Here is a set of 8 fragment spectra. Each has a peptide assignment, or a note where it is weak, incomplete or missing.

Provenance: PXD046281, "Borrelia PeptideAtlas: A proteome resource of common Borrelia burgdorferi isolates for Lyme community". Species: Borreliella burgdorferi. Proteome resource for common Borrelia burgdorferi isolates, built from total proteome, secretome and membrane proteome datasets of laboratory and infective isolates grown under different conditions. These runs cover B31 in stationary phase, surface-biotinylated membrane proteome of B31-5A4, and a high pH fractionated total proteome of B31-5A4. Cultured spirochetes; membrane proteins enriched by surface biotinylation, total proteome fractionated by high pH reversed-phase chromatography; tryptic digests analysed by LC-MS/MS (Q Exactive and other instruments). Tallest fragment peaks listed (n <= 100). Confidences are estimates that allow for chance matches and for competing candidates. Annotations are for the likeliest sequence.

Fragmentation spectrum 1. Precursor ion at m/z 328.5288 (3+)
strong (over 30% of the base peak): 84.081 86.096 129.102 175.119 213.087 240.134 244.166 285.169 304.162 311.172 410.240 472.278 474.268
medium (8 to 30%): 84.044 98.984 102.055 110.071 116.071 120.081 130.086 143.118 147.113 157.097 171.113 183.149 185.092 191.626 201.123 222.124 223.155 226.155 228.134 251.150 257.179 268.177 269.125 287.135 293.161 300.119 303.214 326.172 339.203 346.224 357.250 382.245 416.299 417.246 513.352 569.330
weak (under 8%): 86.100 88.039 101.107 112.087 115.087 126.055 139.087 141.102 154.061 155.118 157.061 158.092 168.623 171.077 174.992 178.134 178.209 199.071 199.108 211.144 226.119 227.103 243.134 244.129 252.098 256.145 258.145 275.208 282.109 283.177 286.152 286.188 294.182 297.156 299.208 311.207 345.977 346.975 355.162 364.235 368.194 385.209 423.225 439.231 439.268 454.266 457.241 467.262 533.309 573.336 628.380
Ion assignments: y4 (474.268); imm L/I (86.096); imm K-NH3 (84.081); y1 (175.119); b3 (311.172); y2 (304.162); b4 (410.240); b2 (240.134); a1 (84.044); a4 (382.245); b3-H2O (293.161); b2-H2O (222.124); imm E (102.055); y2-NH3 (287.135); y3 (417.246); y1-NH3 (158.092); y2-H2O (286.152); a3 (283.177); imm R-NH3 (112.087); imm K (101.107); y5 (573.336); y4-NH3 (457.241); internal KAV (299.208)
Best match: [Glu->pyro-Glu]-EKAVVGIER via the M+1 peak
Match probability: 99%
Share of listed intensity explained: 37%

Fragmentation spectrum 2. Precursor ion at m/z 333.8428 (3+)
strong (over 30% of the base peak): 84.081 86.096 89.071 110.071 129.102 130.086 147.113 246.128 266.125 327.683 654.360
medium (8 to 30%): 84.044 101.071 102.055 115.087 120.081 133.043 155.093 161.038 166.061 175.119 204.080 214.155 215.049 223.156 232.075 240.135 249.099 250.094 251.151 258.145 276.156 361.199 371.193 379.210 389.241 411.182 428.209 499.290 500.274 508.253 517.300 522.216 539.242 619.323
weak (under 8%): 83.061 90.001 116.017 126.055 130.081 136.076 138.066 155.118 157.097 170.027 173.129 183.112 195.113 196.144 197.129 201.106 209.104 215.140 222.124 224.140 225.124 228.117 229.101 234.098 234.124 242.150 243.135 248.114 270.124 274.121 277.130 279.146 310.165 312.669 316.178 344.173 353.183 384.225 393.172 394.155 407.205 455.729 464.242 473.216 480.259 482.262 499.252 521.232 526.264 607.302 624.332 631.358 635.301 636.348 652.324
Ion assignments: imm H (110.071); imm K-NH3 (84.081); y1-H2O (129.102); imm L/I (86.096); y1-NH3 (130.086); y1 (147.113); y5 (654.360); y5 2+ (327.683); internal C[Carbamidomethyl]IH (411.182); y2-H2O (258.145); imm C(cam) (133.043); imm E (102.055); internal IHQ (379.210); y4-NH3 (500.274); internal C[Carbamidomethyl]IHQ (539.242); imm E-H2O (84.044); y4 (517.300); internal HQLE (508.253); y2 (276.156); y4-H2O (499.290); y3 (389.241); b2 (232.075); a2 (204.080); imm Q (101.071); internal QLE (371.193); b6-H2O 2+ (353.183); y6 2+ (384.225); y5-H2O (636.348); y7-NH3 2+ (455.729); y7 2+ (464.242)
Best match: AC[Carbamidomethyl]IHQLEK via the M+1 peak
Match probability: 99%
Share of listed intensity explained: 57%

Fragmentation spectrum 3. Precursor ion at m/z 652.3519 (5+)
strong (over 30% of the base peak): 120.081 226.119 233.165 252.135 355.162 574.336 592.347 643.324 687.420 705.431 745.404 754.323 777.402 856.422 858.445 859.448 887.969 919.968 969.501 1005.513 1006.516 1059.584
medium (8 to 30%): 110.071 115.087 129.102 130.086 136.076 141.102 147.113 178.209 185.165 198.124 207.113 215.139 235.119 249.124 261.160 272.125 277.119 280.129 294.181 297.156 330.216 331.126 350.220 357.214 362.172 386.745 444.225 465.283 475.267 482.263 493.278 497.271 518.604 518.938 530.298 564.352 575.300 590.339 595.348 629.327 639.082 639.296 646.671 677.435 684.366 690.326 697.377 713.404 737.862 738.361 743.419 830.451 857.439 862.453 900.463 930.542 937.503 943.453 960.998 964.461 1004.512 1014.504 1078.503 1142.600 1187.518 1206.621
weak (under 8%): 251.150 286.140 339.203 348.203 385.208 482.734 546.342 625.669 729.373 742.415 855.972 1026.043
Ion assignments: b6 (705.431); y13 2+ (777.402); b5 (592.347); imm F (120.081); y13-CH4SO 2+ (745.404); b6-H2O (687.420); y16 2+ (919.968); internal FI-CO (233.165); internal PQ (226.119); b5-H2O (574.336); internal PQE (355.162); b9 (1059.584); y6 (754.323); y16-CH4SO 2+ (887.969); b4 (493.278); internal PH (235.119); y6-CH4SO (690.326); y8 (964.461); b4-H2O (475.267); y13 3+ isotope (518.938); internal FI (261.160); y15 2+ (862.453); internal VDG (272.125); y8-CH4SO (900.463); b8 (930.542); y13 3+ (518.604); y5 (639.296); y10-CH4SO (1142.600); y15-CH4SO 2+ (830.451); y9 (1078.503); a5 (564.352); internal EF (277.119); y9-CH4SO (1014.504); imm H (110.071); internal EF-CO (249.124); internal LHV (350.220); a4 (465.283); y15 3+ (575.300); b9 2+ (530.298); internal PQ-CO (198.124); a2 (215.139); internal PHIKN (590.339); a6 (677.435); internal DGI (286.140); internal IPH (348.203); y8 2+ (482.734); internal IPQ (339.203); internal LH (251.150); internal IVDG (385.208)
Best match: EILHVIPQEFIVDGIPHIKNPIDM[Oxidation]M[Oxidation]GIR via the M+1 peak
Match probability: 99%
Share of listed intensity explained: 58%

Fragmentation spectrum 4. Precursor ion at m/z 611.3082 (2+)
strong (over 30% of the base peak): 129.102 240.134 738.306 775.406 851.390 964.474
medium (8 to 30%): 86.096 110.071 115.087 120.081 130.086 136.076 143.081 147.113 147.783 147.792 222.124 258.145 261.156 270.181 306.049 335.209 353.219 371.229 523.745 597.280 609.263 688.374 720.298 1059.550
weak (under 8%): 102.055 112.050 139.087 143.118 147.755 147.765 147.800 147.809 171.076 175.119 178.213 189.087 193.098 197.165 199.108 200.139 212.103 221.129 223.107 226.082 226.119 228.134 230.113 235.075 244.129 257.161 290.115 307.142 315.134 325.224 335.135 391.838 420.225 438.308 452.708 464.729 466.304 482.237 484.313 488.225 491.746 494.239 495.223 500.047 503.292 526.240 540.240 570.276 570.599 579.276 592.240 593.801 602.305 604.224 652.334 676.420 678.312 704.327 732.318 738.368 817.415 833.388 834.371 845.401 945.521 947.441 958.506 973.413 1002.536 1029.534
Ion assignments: -
Best match: unidentified

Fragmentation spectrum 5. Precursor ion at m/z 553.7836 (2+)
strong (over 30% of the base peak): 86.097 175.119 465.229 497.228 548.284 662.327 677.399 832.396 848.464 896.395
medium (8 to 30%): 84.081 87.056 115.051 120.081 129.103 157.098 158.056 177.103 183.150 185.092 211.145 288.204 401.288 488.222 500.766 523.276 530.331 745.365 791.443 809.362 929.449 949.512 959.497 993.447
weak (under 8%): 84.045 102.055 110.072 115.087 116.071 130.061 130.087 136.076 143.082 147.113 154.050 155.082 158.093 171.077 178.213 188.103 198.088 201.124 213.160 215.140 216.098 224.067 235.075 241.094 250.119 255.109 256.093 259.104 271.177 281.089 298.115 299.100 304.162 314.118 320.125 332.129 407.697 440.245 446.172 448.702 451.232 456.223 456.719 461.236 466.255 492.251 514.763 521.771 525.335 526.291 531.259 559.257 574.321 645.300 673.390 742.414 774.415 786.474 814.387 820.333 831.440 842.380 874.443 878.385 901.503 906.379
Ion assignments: imm L/I (86.097); y7 (848.464); y1 (175.119); y5 (677.399); y8 (949.512); y4 (530.331); y6 (791.443); y3 (401.288); imm F (120.081); imm N (87.056); y2 (288.204); y6-NH3 (774.415); y7-NH3 (831.440); imm E (102.055); imm E-H2O (84.045); y8-H2O 2+ (466.255); y1-NH3 (158.093); y2-NH3 (271.177)
Best match: [Acetyl]-NTGNFEIIR via the M+1 peak
Match probability: 65%
Next best: [Acetyl]-N[Deamidated]TGNFEIIR (confidence 25%)
Deamidation and a 13C precursor both add about 1 Da.

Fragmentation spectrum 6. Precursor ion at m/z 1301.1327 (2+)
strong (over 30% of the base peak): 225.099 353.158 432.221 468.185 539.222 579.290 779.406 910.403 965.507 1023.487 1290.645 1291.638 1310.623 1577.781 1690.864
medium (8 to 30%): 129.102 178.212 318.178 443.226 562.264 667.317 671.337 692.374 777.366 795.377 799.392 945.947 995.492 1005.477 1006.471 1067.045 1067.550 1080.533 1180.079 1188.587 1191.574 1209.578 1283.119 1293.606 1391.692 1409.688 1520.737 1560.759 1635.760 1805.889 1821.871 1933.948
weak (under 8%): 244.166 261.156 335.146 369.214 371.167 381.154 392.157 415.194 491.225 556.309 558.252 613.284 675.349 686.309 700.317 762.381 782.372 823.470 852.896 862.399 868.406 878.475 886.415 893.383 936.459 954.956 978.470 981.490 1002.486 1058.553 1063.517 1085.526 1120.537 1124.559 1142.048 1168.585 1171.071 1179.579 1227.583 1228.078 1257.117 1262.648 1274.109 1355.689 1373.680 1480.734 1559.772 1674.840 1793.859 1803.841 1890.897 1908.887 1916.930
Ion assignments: y15 (1577.781); b9 (1023.487); b4 (468.185); b8 (910.403); b2 (225.099); y7 (779.406); p-H2O 2+ (1291.638); y12 (1310.623); y5 (579.290); y9 (965.507); b12 (1290.645); y16 (1690.864); y4 (432.221); b3 (353.158); b5 (539.222); y22-NH3 2+ (1180.079); b15 (1635.760); y6 (692.374); b6 (667.317); y10 (1080.533); y20 2+ isotope (1067.550); b11 (1191.574); b7-H2O (777.366); a9 (995.492); y15-NH3 (1560.759); b17 (1821.871); y17 (1805.889); y13 (1409.688); y11 (1209.578); b7 (795.377); y20 2+ (1067.045); y1-H2O (129.102); y12-NH3 (1293.606); y18 (1933.948); b18-H2O 2+ (945.947); b9-H2O isotope (1006.471); y3 (318.178); y5-NH3 (562.264); b14 (1520.737); y22 2+ (1188.587); internal QN[Deamidated]AK (443.226); b9-H2O (1005.477); b13 (1391.692); y14 (1480.734); a12 (1262.648); y18-NH3 (1916.930); y21 2+ (1124.559); y8 (878.475); b18 2+ (954.956); b23 2+ isotope (1228.078); y23 2+ (1257.117); y4-NH3 (415.194); y7-NH3 (762.381); b3-H2O (335.146); b13-H2O (1373.680); b10 (1120.537); b16-H2O 2+ (852.896); b17-H2O (1803.841); y15-H2O (1559.772); b19-H2O 2+ (1002.486); y2 (261.156); a17 (1793.859); b8-NH3 (893.383); internal PAVTED (613.284); b18 (1908.887); internal PAVT (369.214); y22-H2O 2+ (1179.579); b21 2+ (1142.048); b18-H2O (1890.897); internal HQN[Deamidated] (381.154); y6-NH3 (675.349); b23 2+ (1227.583)
Best match: SHQN[Deamidated]AKQDLPAVTEDSVSLFNGNK via the M+1 peak
Match probability: 99%
Share of listed intensity explained: 89%

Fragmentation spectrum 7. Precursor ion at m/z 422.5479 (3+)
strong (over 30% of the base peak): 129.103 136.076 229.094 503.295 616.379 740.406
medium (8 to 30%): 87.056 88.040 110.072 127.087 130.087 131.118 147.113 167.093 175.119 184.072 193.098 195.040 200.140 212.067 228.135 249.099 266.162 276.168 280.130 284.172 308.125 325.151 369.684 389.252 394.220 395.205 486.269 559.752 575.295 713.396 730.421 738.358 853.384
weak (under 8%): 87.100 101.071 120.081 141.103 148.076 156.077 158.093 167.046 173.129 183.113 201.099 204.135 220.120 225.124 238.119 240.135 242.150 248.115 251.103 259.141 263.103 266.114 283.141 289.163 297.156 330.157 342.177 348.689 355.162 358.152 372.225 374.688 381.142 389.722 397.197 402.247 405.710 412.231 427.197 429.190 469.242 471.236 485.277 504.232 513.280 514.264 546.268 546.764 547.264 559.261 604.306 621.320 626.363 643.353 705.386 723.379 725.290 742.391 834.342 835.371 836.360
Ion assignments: imm Y (136.076); y1-H2O (129.103); imm H (110.072); y1 (147.113); y4 (575.295); y2 (284.172); y1-NH3 (130.087); imm D (88.040); y3-NH3 (395.205); y5 (738.358); y3-H2O (394.220); y5 2+ (369.684); y2-H2O (266.162); y8-NH3 2+ isotope (547.264); y3 (412.231); y8-NH3 2+ (546.764); y8-H2O 2+ (546.268); imm Q (101.071); internal YQH (429.190)
Best match: [Acetyl]-LQKDYYQHK via the M+1 peak
Match probability: 90%
Share of listed intensity explained: 28%

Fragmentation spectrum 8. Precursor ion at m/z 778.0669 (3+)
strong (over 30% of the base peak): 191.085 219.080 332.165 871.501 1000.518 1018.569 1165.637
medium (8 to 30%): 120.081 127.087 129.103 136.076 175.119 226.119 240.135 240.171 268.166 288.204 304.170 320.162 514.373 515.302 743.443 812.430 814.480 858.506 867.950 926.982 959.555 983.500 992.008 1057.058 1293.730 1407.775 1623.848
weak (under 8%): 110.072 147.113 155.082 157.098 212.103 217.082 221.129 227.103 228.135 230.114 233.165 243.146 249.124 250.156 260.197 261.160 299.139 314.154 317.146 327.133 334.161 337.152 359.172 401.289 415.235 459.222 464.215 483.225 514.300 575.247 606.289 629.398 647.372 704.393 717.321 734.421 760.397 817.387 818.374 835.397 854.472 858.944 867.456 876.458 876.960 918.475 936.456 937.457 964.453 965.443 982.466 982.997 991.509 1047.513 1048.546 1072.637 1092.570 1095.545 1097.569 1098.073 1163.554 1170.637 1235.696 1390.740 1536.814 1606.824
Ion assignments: y9 (1018.569); y8 (871.501); y10 (1165.637); b3 (332.165); b2 (219.080); a2 (191.085); y17 2+ (1000.518); y4 (514.373); imm F (120.081); b3-CH4SO (268.166); y16 2+ (926.982); y1 (175.119); y12 (1407.775); y6 (743.443); y11 (1293.730); y14 (1623.848); y17-NH3 2+ (992.008); y18 2+ (1057.058); y7 (814.480); y15-NH3 2+ (867.950); a3 (304.170); y14 2+ (812.430); y2 (288.204); y13 (1536.814); internal NK (243.146); internal TQ (230.114); internal TQS-H2O (299.139); b2-CH4SO (155.082); y3 (401.289); y15 2+ isotope (876.960); y16-NH3 2+ (918.475); y12-NH3 (1390.740); y15 2+ (876.458); y15-H2O 2+ (867.456); y5 (629.398); y14-NH3 (1606.824); internal IF (261.160); y12 2+ (704.393); y18-NH3 2+ (1048.546); internal IF-CO (233.165); internal FT (249.124); y19 2+ (1092.570); y13-NH3 2+ (760.397); y17-H2O 2+ (991.509); y11 2+ (647.372); b3-H2O (314.154); internal FTQS (464.215); y8-NH3 (854.472); internal SE (217.082); b4-CH4SO (415.235); internal SENK (459.222); internal FT-CO (221.129); internal TQS (317.146); internal TQ-H2O (212.103)
Best match: M[Oxidation]AIFTQSENKFFGANDLILR via the M+1 peak
Match probability: 99%
Share of listed intensity explained: 75%